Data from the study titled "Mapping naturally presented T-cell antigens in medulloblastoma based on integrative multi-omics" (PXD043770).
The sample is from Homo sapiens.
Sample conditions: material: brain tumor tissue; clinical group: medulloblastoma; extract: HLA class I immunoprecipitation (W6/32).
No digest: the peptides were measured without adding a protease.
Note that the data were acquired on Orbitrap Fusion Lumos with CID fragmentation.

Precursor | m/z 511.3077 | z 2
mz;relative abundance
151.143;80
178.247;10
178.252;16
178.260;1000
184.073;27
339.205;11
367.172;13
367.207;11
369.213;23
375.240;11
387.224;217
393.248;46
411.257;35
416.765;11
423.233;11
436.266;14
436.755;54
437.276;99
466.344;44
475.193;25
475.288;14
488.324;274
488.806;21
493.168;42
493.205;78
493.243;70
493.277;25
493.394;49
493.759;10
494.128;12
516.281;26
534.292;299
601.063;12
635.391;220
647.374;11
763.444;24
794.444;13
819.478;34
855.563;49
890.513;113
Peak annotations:
387.22  y4
534.29  y5
647.37  y6
794.44  y7
375.24  b3
488.32  b4
635.39  b5
819.48  b7
890.51  b8
369.21  y4-H2O
516.28  y5-H2O
436.76  b8-H2O++
Best hit: KVFIFPSAL [confident]
Error: +0.0 ppm
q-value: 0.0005
From protein: Zinc finger protein 791 (ZNF791, Q3KP31)
Location: 447-455
Organism: Homo sapiens